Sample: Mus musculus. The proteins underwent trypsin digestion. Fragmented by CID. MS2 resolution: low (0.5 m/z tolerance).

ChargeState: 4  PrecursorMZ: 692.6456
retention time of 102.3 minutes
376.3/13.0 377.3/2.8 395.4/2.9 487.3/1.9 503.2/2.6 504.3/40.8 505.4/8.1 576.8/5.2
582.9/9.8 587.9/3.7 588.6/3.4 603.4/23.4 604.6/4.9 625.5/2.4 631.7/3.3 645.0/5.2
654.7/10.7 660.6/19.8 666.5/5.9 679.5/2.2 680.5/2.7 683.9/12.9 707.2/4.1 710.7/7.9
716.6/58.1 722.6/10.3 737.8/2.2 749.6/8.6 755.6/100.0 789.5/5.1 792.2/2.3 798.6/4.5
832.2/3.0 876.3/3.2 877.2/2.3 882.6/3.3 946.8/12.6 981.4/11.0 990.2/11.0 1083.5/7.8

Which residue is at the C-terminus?
That is lysine (K).

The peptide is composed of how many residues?
Residue count: 19.

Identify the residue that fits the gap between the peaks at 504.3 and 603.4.
A difference of 99.1 is observed; it matches valine (V), residue mass 99.1.

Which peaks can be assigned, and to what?
mz,ion
376.3,y1 +K[TMT6plex]
504.3,y2 +Q
603.4,y3 +V
789.5,y4 +W
395.4,y4 2+
587.9,b6 2+
645.0,b8 2+ +GG
832.2,b12 2+
882.6,b13 2+ +T
946.8,b14 2+ +Q
990.2,b15 2+ +S
487.3,y2-NH3
666.5,b2-H2O
981.4,b15-H2O 2+ or b15-NH3 2+
377.3,y1 isotope
505.4,y2 isotope
604.6,y3 isotope

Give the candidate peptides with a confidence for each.
[TMT6plex]-K[TMT6plex]PTEFIGGVSSTTQSWVQK[TMT6plex] (high)

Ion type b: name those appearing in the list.
b6, b8, b12, b13, b14 and b15.